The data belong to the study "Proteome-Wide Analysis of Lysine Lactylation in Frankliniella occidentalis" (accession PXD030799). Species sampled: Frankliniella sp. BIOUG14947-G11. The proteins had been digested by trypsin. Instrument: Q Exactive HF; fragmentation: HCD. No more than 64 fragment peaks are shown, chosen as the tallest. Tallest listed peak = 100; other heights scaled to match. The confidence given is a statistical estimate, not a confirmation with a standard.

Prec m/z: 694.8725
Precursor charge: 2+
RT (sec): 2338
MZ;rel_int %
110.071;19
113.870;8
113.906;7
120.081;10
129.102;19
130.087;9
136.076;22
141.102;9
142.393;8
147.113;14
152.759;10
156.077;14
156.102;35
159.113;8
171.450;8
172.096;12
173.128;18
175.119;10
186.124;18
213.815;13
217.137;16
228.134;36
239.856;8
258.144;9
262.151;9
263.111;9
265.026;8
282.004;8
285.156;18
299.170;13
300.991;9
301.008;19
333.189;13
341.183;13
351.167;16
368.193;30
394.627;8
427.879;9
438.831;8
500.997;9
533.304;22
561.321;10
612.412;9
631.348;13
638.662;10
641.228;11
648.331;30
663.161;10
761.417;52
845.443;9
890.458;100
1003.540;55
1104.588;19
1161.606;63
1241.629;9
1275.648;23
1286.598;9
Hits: {"INGTIELDK[+72.0211]ASR": 0.90}
PTMs: lactylation on K9 | Molecular formula: C58H101N17O22 | Mass error: -0.2 ppm | Matched intensity: 48% | Bond coverage: 11 of 11 | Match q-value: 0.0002 | Measured neutral mass: 1387.730 Da | Order not fixed by the main ion series: none
Annotated peaks:
y1: 175.119
b2: 228.134
y2: 262.151
b3: 285.156
y3: 333.189
b4-H2O: 368.193
y4: 533.304
y5: 648.331
y6: 761.417
y7: 890.458
y8: 1003.540
y9: 1104.588
y10: 1161.606
y11: 1275.648